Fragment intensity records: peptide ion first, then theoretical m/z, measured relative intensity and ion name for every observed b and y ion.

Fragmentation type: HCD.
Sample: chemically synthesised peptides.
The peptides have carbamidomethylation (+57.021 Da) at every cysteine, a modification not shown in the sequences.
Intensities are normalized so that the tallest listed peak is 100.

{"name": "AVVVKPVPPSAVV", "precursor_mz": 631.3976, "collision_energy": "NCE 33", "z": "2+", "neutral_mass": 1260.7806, "ms2": [[118.086, 7, "y1"], [171.113, 100, "b2"], [217.155, 53, "y2"], [270.181, 76, "b3"], [288.192, 3, "y3"], [347.237, 1, "b7++"], [369.250, 29, "b4"], [395.763, 42, "b8++"], [444.289, 11, "b9++"], [472.277, 8, "y5"], [487.805, 19, "b10++"], [497.345, 4, "b5"], [569.329, 91, "y6"], [572.858, 1, "b12++"], [594.397, 9, "b6"], [693.466, 87, "b7"], [765.451, 6, "y8"], [790.519, 6, "b8"], [893.545, 11, "y9"], [974.603, 18, "b10"], [992.614, 10, "y10"], [1045.641, 74, "b11"], [1091.682, 9, "y11"], [1144.709, 3, "b12"]]}

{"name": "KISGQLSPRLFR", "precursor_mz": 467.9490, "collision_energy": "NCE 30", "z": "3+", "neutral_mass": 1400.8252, "ms2": [[175.119, 3, "y1"], [242.186, 3, "b2"], [537.314, 7, "y9++"], [580.830, 100, "y10++"], [637.372, 52, "y11++"]]}

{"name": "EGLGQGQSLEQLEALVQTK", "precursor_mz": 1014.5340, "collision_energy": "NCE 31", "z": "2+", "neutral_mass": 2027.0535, "ms2": [[147.113, 15, "y1"], [187.071, 26, "b2"], [248.160, 53, "y2"], [300.155, 14, "b3"], [357.177, 11, "b4"], [376.219, 82, "y3"], [475.287, 100, "y4"], [485.235, 16, "b5"], [542.257, 7, "b6"], [588.372, 59, "y5"], [659.409, 69, "y6"], [670.315, 10, "b7"], [757.348, 8, "b8"], [788.451, 56, "y7"], [836.449, 2, "y15++"], [864.960, 4, "y16++"], [870.432, 8, "b9"], [901.535, 44, "y8"], [999.474, 9, "b10"], [1029.594, 40, "y9"], [1127.533, 10, "b11"], [1158.636, 71, "y10"], [1240.617, 4, "b12"], [1271.721, 42, "y11"], [1358.753, 72, "y12"], [1369.659, 5, "b13"], [1440.697, 6, "b14"], [1486.811, 15, "y13"], [1543.833, 64, "y14"], [1553.781, 3, "b15"], [1671.891, 3, "y15"], [1728.913, 6, "y16"]]}

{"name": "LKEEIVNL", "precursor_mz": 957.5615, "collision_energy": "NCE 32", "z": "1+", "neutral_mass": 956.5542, "ms2": [[242.186, 40, "b2"], [246.145, 10, "y2"], [345.213, 8, "y3"], [371.229, 30, "b3"], [500.271, 100, "b4"], [613.356, 80, "b5"], [712.424, 82, "b6"], [826.467, 30, "b7"], [844.477, 18, "y7"]]}

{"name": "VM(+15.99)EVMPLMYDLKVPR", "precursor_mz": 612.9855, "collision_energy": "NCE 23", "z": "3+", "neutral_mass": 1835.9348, "ms2": [[247.111, 25, "b2"], [272.172, 3, "y2"], [306.713, 3, "y5++"], [371.240, 3, "y3"], [376.154, 12, "b3"], [445.758, 3, "y7++"], [475.222, 9, "b4"], [499.335, 3, "y4"], [511.279, 1, "y8++"], [606.263, 4, "b5"], [612.419, 3, "y5"], [616.347, 36, "y10++"], [681.867, 32, "y11++"], [727.446, 1, "y6"], [731.401, 25, "y12++"], [795.923, 100, "y13++"], [816.399, 3, "b7"], [869.440, 8, "y14++"], [890.509, 3, "y7"], [947.440, 2, "b8"], [1021.550, 1, "y8"], [1231.687, 4, "y10"]]}

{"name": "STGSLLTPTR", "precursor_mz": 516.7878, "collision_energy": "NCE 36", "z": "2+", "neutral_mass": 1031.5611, "ms2": [[175.119, 14, "y1"], [189.087, 28, "b2"], [246.108, 7, "b3"], [276.167, 2, "y2"], [333.140, 7, "b4"], [373.219, 43, "y3"], [446.225, 2, "b5"], [474.267, 69, "y4"], [587.351, 92, "y5"], [700.435, 40, "y6"], [787.467, 25, "y7"], [844.489, 100, "y8"], [945.536, 2, "y9"]]}

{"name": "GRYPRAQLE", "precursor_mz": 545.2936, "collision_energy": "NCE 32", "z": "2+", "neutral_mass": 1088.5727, "ms2": [[148.060, 41, "y1"], [214.130, 39, "b2"], [261.145, 41, "y2"], [315.677, 28, "b5++"], [351.196, 34, "b6++"], [377.193, 16, "b3"], [415.225, 28, "b7++"], [471.767, 30, "b8++"], [516.783, 9, "y8++"], [701.384, 22, "b6"], [713.394, 100, "y6"], [876.457, 84, "y7"]]}

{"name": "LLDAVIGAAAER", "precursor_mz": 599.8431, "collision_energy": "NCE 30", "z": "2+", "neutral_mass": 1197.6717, "ms2": [[175.119, 7, "y1"], [227.175, 20, "b2"], [304.162, 2, "y2"], [342.202, 32, "b3"], [375.199, 4, "y3"], [413.239, 28, "b4"], [446.236, 8, "y4"], [512.308, 21, "b5"], [517.273, 11, "y5"], [574.294, 87, "y6"], [625.392, 2, "b6"], [687.378, 100, "y7"], [786.447, 29, "y8"], [857.484, 17, "y9"], [972.511, 57, "y10"], [1085.595, 4, "y11"]]}

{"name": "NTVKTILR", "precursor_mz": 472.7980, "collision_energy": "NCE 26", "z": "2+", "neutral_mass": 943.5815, "ms2": [[175.119, 15, "y1"], [216.098, 44, "b2"], [288.203, 6, "y2"], [315.166, 14, "b3"], [315.719, 7, "y5++"], [365.253, 26, "y6++"], [401.287, 10, "y3"], [415.777, 36, "y7++"], [502.335, 66, "y4"], [544.309, 3, "b5"], [630.430, 100, "y5"], [657.393, 2, "b6"], [729.498, 60, "y6"], [770.477, 4, "b7"], [830.546, 3, "y7"]]}

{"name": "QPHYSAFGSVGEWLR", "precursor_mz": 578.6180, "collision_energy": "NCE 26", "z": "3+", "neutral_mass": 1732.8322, "ms2": [[175.119, 5, "y1"], [226.119, 3, "b2"], [288.203, 3, "y2"], [330.677, 2, "y5++"], [380.211, 6, "y6++"], [416.193, 2, "b7++"], [444.704, 4, "b8++"], [474.282, 13, "y3"], [488.220, 4, "b9++"], [603.325, 13, "y4"], [660.346, 100, "y5"], [684.310, 7, "b6"], [759.415, 13, "y6"], [831.378, 4, "b7"], [846.447, 6, "y7"], [888.400, 5, "b8"], [903.468, 11, "y8"], [975.432, 12, "b9"]]}

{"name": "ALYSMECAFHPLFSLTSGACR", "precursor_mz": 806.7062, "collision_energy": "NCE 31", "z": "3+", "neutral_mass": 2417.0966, "ms2": [[175.119, 17, "y1"], [185.128, 40, "b2"], [348.192, 8, "b3"], [406.187, 4, "y3"], [435.224, 6, "b4"], [463.208, 7, "y4"], [550.240, 9, "y5"], [651.288, 19, "y6"], [673.338, 15, "y12++"], [746.872, 4, "y13++"], [764.372, 12, "y7"], [782.390, 6, "y14++"], [851.404, 18, "y8"], [862.406, 17, "y15++"], [926.927, 16, "y16++"], [992.447, 20, "y17++"], [998.472, 19, "y9"], [1035.963, 40, "y18++"], [1111.556, 10, "y10"], [1117.495, 40, "y19++"], [1208.609, 100, "y11"], [1345.668, 21, "y12"], [1492.737, 5, "y13"], [1563.774, 5, "y14"]]}